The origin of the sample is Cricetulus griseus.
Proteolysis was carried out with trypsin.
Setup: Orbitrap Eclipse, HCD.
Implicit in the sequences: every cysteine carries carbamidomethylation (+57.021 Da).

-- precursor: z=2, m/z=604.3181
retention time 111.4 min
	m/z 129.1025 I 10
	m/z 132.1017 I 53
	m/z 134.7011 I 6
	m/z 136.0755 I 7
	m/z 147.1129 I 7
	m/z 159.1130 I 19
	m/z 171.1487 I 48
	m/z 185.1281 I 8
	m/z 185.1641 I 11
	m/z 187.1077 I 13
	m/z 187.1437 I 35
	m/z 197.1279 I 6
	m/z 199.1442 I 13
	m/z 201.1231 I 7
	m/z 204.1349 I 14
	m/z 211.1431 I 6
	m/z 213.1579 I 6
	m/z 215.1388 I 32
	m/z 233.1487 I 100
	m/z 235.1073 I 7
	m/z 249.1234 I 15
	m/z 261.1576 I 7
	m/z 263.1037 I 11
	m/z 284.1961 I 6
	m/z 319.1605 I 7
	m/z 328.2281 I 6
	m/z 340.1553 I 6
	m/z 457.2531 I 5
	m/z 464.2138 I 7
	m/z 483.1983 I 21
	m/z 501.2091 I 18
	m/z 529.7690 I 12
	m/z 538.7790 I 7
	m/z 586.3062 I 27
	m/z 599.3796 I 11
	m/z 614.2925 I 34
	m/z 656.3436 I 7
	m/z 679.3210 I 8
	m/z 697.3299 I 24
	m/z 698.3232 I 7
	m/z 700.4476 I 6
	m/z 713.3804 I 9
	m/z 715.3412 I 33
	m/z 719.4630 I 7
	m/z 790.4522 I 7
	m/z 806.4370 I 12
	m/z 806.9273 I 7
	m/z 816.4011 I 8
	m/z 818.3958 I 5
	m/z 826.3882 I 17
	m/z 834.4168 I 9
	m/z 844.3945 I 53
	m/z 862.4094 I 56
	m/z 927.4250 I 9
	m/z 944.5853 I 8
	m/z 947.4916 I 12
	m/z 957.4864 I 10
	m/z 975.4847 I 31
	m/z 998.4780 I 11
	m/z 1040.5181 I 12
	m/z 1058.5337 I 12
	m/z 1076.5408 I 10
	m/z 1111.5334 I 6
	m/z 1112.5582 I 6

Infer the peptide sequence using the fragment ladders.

Converting the precursor at m/z 604.3181 (2+) to neutral mass gives 1206.622 Da.

Start at 1.007 (a proton) and follow the b series from the N-terminus:
b? 501.2091: +500.2018 = residues not identified by this step
b? 614.2925: +113.0834 = L/I
b? 715.3412: +101.0487 = T
b? 862.4094: +147.0682 = F
b? 975.4847: +113.0753 = L/I
b? 1076.5408: +101.0561 = T
Spacing between the final b ion and MH+ minus water: 113.08 = L/I

These steps get as far as <gap 500.2018>LTFLTL, leaving the gaps open. L stands for leucine or isoleucine, which have the same mass.

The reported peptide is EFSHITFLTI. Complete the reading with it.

- EFSH: calculated 500.202, observed 500.2018
Whole peptide: calculated 1206.628 Da, measured 1206.622.

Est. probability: 0.99
Fragment annotation: y1 = 132.1017 | y2-H2O = 215.1388 | y2 = 233.1487 | int(FS) = 235.1073 | a2 = 249.1234 | int(FL) = 261.1576 | b4-H2O = 483.1983 | b4 = 501.2091 | b9-H2O++ = 529.7690 | b9++ = 538.7790 | b5 = 614.2925 | b6-H2O = 697.3299 | b6 = 715.3412 | a7 = 834.4168 | b7-H2O = 844.3945 | b7 = 862.4094 | a8 = 947.4916 | b8-H2O = 957.4864 | b8 = 975.4847 | b9-H2O = 1058.5337 | b9 = 1076.5408